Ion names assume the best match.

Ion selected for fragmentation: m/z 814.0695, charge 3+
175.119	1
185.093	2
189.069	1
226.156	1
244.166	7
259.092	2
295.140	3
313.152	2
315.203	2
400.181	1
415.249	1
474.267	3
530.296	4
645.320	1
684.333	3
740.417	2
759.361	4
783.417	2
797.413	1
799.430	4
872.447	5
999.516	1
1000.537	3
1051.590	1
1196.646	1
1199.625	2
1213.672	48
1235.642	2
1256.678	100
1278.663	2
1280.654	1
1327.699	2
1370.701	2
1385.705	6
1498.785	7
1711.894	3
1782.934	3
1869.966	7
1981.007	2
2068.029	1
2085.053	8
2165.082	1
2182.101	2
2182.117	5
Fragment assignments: no ion series assigned
Best candidate: no confident match
Neutral mass: 2439.187 Da

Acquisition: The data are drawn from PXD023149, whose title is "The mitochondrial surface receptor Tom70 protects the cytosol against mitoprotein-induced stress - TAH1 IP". Source species: Saccharomyces cerevisiae. Sample conditions: material: cell lysate; extract: GFP-Trap immunoprecipitate. The protease here was trypsin. Which instrument? Q Exactive HF. The peak lists were processed by MaxQuant, which moves fragments of known charge to their 1+ m/z.